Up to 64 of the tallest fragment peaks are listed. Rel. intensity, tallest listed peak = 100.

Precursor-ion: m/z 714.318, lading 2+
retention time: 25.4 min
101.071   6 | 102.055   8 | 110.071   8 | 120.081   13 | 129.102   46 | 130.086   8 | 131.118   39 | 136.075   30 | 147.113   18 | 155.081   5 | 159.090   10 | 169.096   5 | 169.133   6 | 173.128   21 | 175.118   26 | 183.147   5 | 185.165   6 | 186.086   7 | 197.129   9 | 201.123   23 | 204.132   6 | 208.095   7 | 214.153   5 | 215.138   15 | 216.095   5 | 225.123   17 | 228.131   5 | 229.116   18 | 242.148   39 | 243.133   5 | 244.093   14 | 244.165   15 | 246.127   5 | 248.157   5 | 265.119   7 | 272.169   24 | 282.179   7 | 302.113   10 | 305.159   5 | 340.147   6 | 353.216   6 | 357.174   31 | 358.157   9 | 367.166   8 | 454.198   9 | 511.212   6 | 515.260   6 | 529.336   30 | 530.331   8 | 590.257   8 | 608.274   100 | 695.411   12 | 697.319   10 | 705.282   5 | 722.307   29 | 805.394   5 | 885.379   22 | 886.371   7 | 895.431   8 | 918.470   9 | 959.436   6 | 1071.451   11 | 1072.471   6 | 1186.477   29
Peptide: LQDWYNPGSM[Dioxidation]GK (90%)
Elemental formula: C62H90N16O21S; Theoretical neutral mass: 1426.6187 Da; Share of listed intensity explained: 54%; Backbone bonds with an ion: 10 of 11; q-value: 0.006; Protein match: Photosystem I chlorophyll a/b-binding protein 3-1, chloroplastic (LHCA3, Q9SY97); Observed mass: 1426.621 Da
Peaks accounted for:
147.113 → y1+
204.132 → y2+
367.166 → y3+
454.198 → y4+
511.212 → y5+
608.274 → y6+
722.307 → y7+
885.379 → y8+
1071.451 → y9+
1186.477 → y10+
242.148 → b2+
357.174 → b3+
129.102 → y1-H2O+
130.086 → y1-NH3+
590.257 → y6-H2O+
705.282 → y7-NH3+
225.123 → b2-NH3+
340.147 → b3-NH3+
214.153 → a2+
155.081 → int PG
216.095 → int QD-CO
244.093 → int QD
302.113 → int DW
101.071 → Imm-Q
136.075 → Imm-Y
159.090 → Imm-W

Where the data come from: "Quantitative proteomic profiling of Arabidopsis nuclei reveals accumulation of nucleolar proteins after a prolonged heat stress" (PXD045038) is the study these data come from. Taxonomy: Arabidopsis thaliana. Experimental condition: strain: Col-0; material: seedling nuclei; time: 15-day-old seedlings; medium: MS medium with 1% sucrose; extract: nuclear protein extract. Digestion was done with trypsin. Instrument used: Q Exactive Plus.